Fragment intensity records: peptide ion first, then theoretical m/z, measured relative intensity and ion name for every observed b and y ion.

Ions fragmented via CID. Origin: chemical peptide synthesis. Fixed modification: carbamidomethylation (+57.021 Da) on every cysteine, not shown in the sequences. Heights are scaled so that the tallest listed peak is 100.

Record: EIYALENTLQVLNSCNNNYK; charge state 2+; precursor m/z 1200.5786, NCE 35
mz=406.197 | relInt=1 | ann=b3+
mz=424.219 | relInt=5 | ann=y3+
mz=477.234 | relInt=2 | ann=b4+
mz=538.262 | relInt=6 | ann=y4+
mz=590.318 | relInt=5 | ann=b5+
mz=613.285 | relInt=1 | ann=y10++
mz=652.305 | relInt=7 | ann=y5+
mz=719.361 | relInt=6 | ann=b6+
mz=733.856 | relInt=1 | ann=y12++
mz=784.380 | relInt=1 | ann=y13++
mz=812.336 | relInt=16 | ann=y6+
mz=833.404 | relInt=5 | ann=b7+
mz=841.402 | relInt=1 | ann=y14++
mz=899.368 | relInt=51 | ann=y7+
mz=905.923 | relInt=1 | ann=y15++
mz=934.452 | relInt=13 | ann=b8+
mz=962.465 | relInt=3 | ann=y16++
mz=1013.411 | relInt=100 | ann=y8+
mz=1047.536 | relInt=21 | ann=b9+
mz=1079.515 | relInt=14 | ann=y18++
mz=1126.495 | relInt=86 | ann=y9+
mz=1175.594 | relInt=20 | ann=b10+
mz=1225.563 | relInt=42 | ann=y10+
mz=1274.663 | relInt=52 | ann=b11+
mz=1353.622 | relInt=41 | ann=y11+
mz=1387.747 | relInt=35 | ann=b12+
mz=1466.706 | relInt=19 | ann=y12+
mz=1501.790 | relInt=14 | ann=b13+
mz=1567.753 | relInt=8 | ann=y13+
mz=1588.822 | relInt=8 | ann=b14+
mz=1681.796 | relInt=9 | ann=y14+
mz=1748.852 | relInt=3 | ann=b15+
mz=1810.839 | relInt=5 | ann=y15+
mz=1862.895 | relInt=2 | ann=b16+
mz=1923.923 | relInt=2 | ann=y16+
mz=1976.938 | relInt=3 | ann=b17+

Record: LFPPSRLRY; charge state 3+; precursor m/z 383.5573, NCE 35
mz=182.081 | relInt=2 | ann=y1+
mz=226.137 | relInt=1 | ann=y3++
mz=261.160 | relInt=13 | ann=b2+
mz=304.187 | relInt=1 | ann=y4++
mz=338.182 | relInt=1 | ann=y2+
mz=347.703 | relInt=1 | ann=y5++
mz=358.213 | relInt=1 | ann=b3+
mz=396.230 | relInt=1 | ann=y6++
mz=406.245 | relInt=1 | ann=b7++
mz=444.756 | relInt=100 | ann=y7++
mz=451.266 | relInt=1 | ann=y3+
mz=455.265 | relInt=1 | ann=b4+
mz=484.295 | relInt=1 | ann=b8++
mz=542.297 | relInt=1 | ann=b5+
mz=607.367 | relInt=1 | ann=y4+
mz=694.399 | relInt=1 | ann=y5+
mz=698.398 | relInt=1 | ann=b6+
mz=791.452 | relInt=1 | ann=y6+

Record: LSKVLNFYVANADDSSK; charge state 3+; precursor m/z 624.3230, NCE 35
mz=201.123 | relInt=1 | ann=b2+
mz=234.145 | relInt=3 | ann=y2+
mz=311.638 | relInt=2 | ann=y6++
mz=321.177 | relInt=9 | ann=y3+
mz=329.218 | relInt=11 | ann=b3+
mz=368.659 | relInt=3 | ann=y7++
mz=401.745 | relInt=6 | ann=b7++
mz=404.178 | relInt=13 | ann=y8++
mz=428.287 | relInt=4 | ann=b4+
mz=436.204 | relInt=17 | ann=y4+
mz=453.712 | relInt=18 | ann=y9++
mz=483.276 | relInt=34 | ann=b8++
mz=532.811 | relInt=57 | ann=b9++
mz=535.243 | relInt=11 | ann=y10++
mz=541.371 | relInt=13 | ann=b5+
mz=551.231 | relInt=40 | ann=y5+
mz=568.329 | relInt=45 | ann=b10++
mz=608.778 | relInt=11 | ann=y11++
mz=655.414 | relInt=10 | ann=b6+
mz=660.869 | relInt=28 | ann=b12++
mz=665.799 | relInt=6 | ann=y12++
mz=718.383 | relInt=9 | ann=b13++
mz=736.311 | relInt=92 | ann=y7+
mz=771.875 | relInt=4 | ann=y14++
mz=775.896 | relInt=6 | ann=b14++
mz=802.482 | relInt=19 | ann=b7+
mz=807.348 | relInt=100 | ann=y8+
mz=819.412 | relInt=5 | ann=b15++
mz=835.923 | relInt=9 | ann=y15++
mz=862.928 | relInt=3 | ann=b16++
mz=879.439 | relInt=2 | ann=y16++
mz=906.416 | relInt=41 | ann=y9+
mz=965.545 | relInt=32 | ann=b8+
mz=1064.614 | relInt=12 | ann=b9+
mz=1069.480 | relInt=5 | ann=y10+
mz=1135.651 | relInt=5 | ann=b10+
mz=1249.694 | relInt=1 | ann=b11+

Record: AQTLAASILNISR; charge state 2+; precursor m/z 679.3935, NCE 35
mz=200.103 | relInt=1 | ann=b2+
mz=262.151 | relInt=19 | ann=y2+
mz=301.151 | relInt=8 | ann=b3+
mz=358.227 | relInt=3 | ann=y6++
mz=375.235 | relInt=15 | ann=y3+
mz=414.235 | relInt=10 | ann=b4+
mz=437.261 | relInt=4 | ann=y8++
mz=485.272 | relInt=25 | ann=b5+
mz=489.278 | relInt=87 | ann=y4+
mz=529.322 | relInt=5 | ann=y10++
mz=556.309 | relInt=30 | ann=b6+
mz=579.846 | relInt=13 | ann=y11++
mz=602.362 | relInt=100 | ann=y5+
mz=643.341 | relInt=45 | ann=b7+
mz=715.446 | relInt=29 | ann=y6+
mz=756.425 | relInt=33 | ann=b8+
mz=802.478 | relInt=86 | ann=y7+
mz=869.509 | relInt=40 | ann=b9+
mz=873.515 | relInt=92 | ann=y8+
mz=944.552 | relInt=60 | ann=y9+
mz=983.552 | relInt=15 | ann=b10+
mz=1057.636 | relInt=24 | ann=y10+
mz=1096.636 | relInt=37 | ann=b11+
mz=1158.684 | relInt=31 | ann=y11+
mz=1183.668 | relInt=19 | ann=b12+
mz=1286.743 | relInt=1 | ann=y12+

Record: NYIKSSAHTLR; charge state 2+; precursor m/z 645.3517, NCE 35
mz=278.114 | relInt=19 | ann=b2+
mz=288.203 | relInt=2 | ann=y2+
mz=299.177 | relInt=1 | ann=y5++
mz=342.693 | relInt=1 | ann=y6++
mz=347.182 | relInt=1 | ann=b6++
mz=386.209 | relInt=2 | ann=y7++
mz=389.251 | relInt=8 | ann=y3+
mz=391.198 | relInt=45 | ann=b3+
mz=450.257 | relInt=15 | ann=y8++
mz=451.230 | relInt=1 | ann=b8++
mz=501.754 | relInt=2 | ann=b9++
mz=506.799 | relInt=39 | ann=y9++
mz=519.293 | relInt=3 | ann=b4+
mz=526.310 | relInt=13 | ann=y4+
mz=558.296 | relInt=3 | ann=b10++
mz=588.330 | relInt=11 | ann=y10++
mz=597.347 | relInt=18 | ann=y5+
mz=606.325 | relInt=13 | ann=b5+
mz=684.379 | relInt=22 | ann=y6+
mz=693.357 | relInt=2 | ann=b6+
mz=764.394 | relInt=3 | ann=b7+
mz=771.411 | relInt=100 | ann=y7+
mz=899.506 | relInt=68 | ann=y8+
mz=901.453 | relInt=9 | ann=b8+
mz=1002.500 | relInt=3 | ann=b9+
mz=1012.590 | relInt=19 | ann=y9+
mz=1115.584 | relInt=7 | ann=b10+
mz=1175.653 | relInt=1 | ann=y10+

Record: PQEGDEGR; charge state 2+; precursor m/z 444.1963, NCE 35
mz=175.119 | relInt=1 | ann=y1+
mz=226.119 | relInt=39 | ann=b2+
mz=232.140 | relInt=18 | ann=y2+
mz=267.119 | relInt=1 | ann=y5++
mz=331.641 | relInt=4 | ann=y6++
mz=355.161 | relInt=17 | ann=b3+
mz=361.183 | relInt=36 | ann=y3+
mz=395.670 | relInt=8 | ann=y7++
mz=412.183 | relInt=6 | ann=b4+
mz=476.210 | relInt=2 | ann=y4+
mz=527.210 | relInt=24 | ann=b5+
mz=533.231 | relInt=29 | ann=y5+
mz=656.252 | relInt=9 | ann=b6+
mz=662.274 | relInt=100 | ann=y6+
mz=790.333 | relInt=13 | ann=y7+

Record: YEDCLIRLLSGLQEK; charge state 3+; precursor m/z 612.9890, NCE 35
mz=259.153 | relInt=1 | ann=y4++
mz=276.155 | relInt=1 | ann=y2+
mz=293.113 | relInt=8 | ann=b2+
mz=331.179 | relInt=1 | ann=y6++
mz=404.214 | relInt=1 | ann=y3+
mz=408.140 | relInt=2 | ann=b3+
mz=444.263 | relInt=1 | ann=y8++
mz=475.724 | relInt=6 | ann=b7++
mz=517.298 | relInt=2 | ann=y4+
mz=522.314 | relInt=10 | ann=y9++
mz=532.266 | relInt=13 | ann=b8++
mz=568.171 | relInt=1 | ann=b4+
mz=574.320 | relInt=24 | ann=y5+
mz=578.856 | relInt=8 | ann=y10++
mz=588.808 | relInt=14 | ann=b9++
mz=632.324 | relInt=6 | ann=b10++
mz=635.398 | relInt=5 | ann=y11++
mz=660.834 | relInt=1 | ann=b11++
mz=661.352 | relInt=39 | ann=y6+
mz=681.255 | relInt=1 | ann=b5+
mz=715.413 | relInt=12 | ann=y12++
mz=717.376 | relInt=2 | ann=b12++
mz=772.927 | relInt=100 | ann=y13++
mz=774.436 | relInt=11 | ann=y7+
mz=781.406 | relInt=1 | ann=b13++
mz=794.339 | relInt=3 | ann=b6+
mz=837.448 | relInt=10 | ann=y14++
mz=845.927 | relInt=1 | ann=b14++
mz=887.520 | relInt=3 | ann=y8+
mz=950.440 | relInt=3 | ann=b7+
mz=1043.621 | relInt=1 | ann=y9+
mz=1063.524 | relInt=4 | ann=b8+
mz=1176.608 | relInt=1 | ann=b9+
mz=1263.640 | relInt=1 | ann=b10+
mz=1269.789 | relInt=1 | ann=y11+
mz=1433.746 | relInt=1 | ann=b12+

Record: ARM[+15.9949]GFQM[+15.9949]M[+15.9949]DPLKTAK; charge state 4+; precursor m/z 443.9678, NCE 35
mz=147.113 | relInt=1 | ann=y1+
mz=149.769 | relInt=1 | ann=y4+++
mz=160.102 | relInt=1 | ann=y3++
mz=187.464 | relInt=1 | ann=y5+++
mz=188.094 | relInt=1 | ann=b3++
mz=216.605 | relInt=1 | ann=b4++
mz=218.150 | relInt=1 | ann=y2+
mz=219.815 | relInt=1 | ann=y6+++
mz=224.150 | relInt=1 | ann=y4++
mz=228.146 | relInt=3 | ann=b2+
mz=258.157 | relInt=11 | ann=y7+++
mz=280.692 | relInt=1 | ann=y5++
mz=290.139 | relInt=30 | ann=b5++
mz=307.169 | relInt=1 | ann=y8+++
mz=319.198 | relInt=2 | ann=y3+
mz=329.218 | relInt=44 | ann=y6++
mz=354.168 | relInt=15 | ann=b6++
mz=356.181 | relInt=5 | ann=y9+++
mz=375.181 | relInt=4 | ann=b3+
mz=386.732 | relInt=6 | ann=y7++
mz=432.202 | relInt=12 | ann=b4+
mz=447.293 | relInt=1 | ann=y4+
mz=460.250 | relInt=19 | ann=y8++
mz=466.897 | relInt=1 | ann=y12+++
mz=485.558 | relInt=1 | ann=b12+++
mz=515.909 | relInt=4 | ann=y13+++
mz=519.240 | relInt=1 | ann=b13+++
mz=558.717 | relInt=18 | ann=b9++
mz=560.377 | relInt=3 | ann=y5+
mz=567.942 | relInt=3 | ann=y14+++
mz=579.271 | relInt=17 | ann=b5+
mz=597.797 | relInt=100 | ann=y10++
mz=607.244 | relInt=1 | ann=b10++
mz=657.429 | relInt=7 | ann=y6+
mz=663.786 | relInt=1 | ann=b11++
mz=671.331 | relInt=2 | ann=y11++
mz=699.841 | relInt=1 | ann=y12++
mz=707.329 | relInt=2 | ann=b6+
mz=727.833 | relInt=2 | ann=b12++
mz=772.456 | relInt=1 | ann=y7+
mz=773.359 | relInt=1 | ann=y13++
mz=778.357 | relInt=1 | ann=b13++
mz=851.410 | relInt=1 | ann=y14++
mz=854.365 | relInt=1 | ann=b7+
mz=919.492 | relInt=1 | ann=y8+
mz=1066.527 | relInt=1 | ann=y9+
mz=1116.427 | relInt=1 | ann=b9+

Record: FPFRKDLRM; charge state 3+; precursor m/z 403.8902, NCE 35
mz=150.058 | relInt=2 | ann=y1+
mz=210.125 | relInt=1 | ann=y3++
mz=245.128 | relInt=10 | ann=b2+
mz=267.639 | relInt=1 | ann=y4++
mz=274.653 | relInt=1 | ann=b4++
mz=306.159 | relInt=1 | ann=y2+
mz=338.700 | relInt=3 | ann=b5++
mz=392.197 | relInt=3 | ann=b3+
mz=396.214 | relInt=3 | ann=b6++
mz=409.737 | relInt=1 | ann=y6++
mz=419.243 | relInt=10 | ann=y3+
mz=452.756 | relInt=1 | ann=b7++
mz=483.271 | relInt=25 | ann=y7++
mz=531.797 | relInt=100 | ann=y8++
mz=534.270 | relInt=2 | ann=y4+
mz=548.298 | relInt=1 | ann=b4+
mz=662.365 | relInt=1 | ann=y5+
mz=676.393 | relInt=1 | ann=b5+
mz=791.420 | relInt=1 | ann=b6+
mz=818.466 | relInt=1 | ann=y6+